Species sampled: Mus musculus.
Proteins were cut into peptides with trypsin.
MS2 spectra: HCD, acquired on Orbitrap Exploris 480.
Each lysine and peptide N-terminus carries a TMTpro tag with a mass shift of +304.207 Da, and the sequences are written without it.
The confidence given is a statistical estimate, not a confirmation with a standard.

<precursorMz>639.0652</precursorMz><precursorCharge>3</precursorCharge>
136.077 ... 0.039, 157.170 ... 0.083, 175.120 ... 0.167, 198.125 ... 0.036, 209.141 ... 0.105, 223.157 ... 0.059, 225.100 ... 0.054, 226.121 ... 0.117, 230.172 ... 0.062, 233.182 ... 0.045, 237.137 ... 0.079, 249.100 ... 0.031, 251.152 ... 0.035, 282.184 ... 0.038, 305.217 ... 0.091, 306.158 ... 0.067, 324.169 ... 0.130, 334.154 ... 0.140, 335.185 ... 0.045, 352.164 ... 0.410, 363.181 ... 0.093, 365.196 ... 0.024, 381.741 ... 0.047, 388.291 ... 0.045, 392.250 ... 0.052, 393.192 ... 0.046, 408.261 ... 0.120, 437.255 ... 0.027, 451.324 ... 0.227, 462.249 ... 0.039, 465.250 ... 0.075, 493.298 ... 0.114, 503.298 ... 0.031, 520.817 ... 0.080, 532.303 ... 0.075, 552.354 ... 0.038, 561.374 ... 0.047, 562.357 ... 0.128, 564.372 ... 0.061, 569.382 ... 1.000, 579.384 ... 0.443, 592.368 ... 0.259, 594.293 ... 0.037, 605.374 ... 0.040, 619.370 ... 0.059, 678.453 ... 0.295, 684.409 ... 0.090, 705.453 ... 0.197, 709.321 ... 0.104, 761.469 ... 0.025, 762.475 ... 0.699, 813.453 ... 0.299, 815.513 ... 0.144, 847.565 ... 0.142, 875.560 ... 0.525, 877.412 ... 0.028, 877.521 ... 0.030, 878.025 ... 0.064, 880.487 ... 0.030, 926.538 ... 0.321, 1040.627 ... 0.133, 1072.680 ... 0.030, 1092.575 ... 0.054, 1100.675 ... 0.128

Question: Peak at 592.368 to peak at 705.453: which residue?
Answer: The two peaks differ by 113.085; this matches leucine or isoleucine (L/I), residue mass 113.084.

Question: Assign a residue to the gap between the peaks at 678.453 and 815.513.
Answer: Gap 137.060: histidine (H), residue mass 137.059.

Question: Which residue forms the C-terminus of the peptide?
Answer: K, that is, lysine.

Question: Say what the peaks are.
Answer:
451.324,y1
579.384,y2
678.453,y3
815.513,y4
408.261,y4++
1040.627,y6
520.817,y6++
392.250,b1
493.298,b2
592.368,b3
705.453,b4
762.475,b5
875.560,b6
1100.675,b8
619.370,b9++
561.374,y2-H2O
562.357,y2-NH3
926.538,y5-NH3
564.372,a3
847.565,a6
1072.680,a8
198.125,internal PQ-CO
209.141,internal HV-CO
226.121,internal PQ
237.137,internal HV
363.181,internal PQH
365.196,internal QHV
462.249,internal PQHV
305.217,cleaved tag

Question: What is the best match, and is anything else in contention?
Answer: STVLGLPQHVQK
How sure: 99%

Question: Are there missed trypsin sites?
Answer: None present.

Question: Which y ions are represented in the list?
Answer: y1, y2, y3, y4 and y6.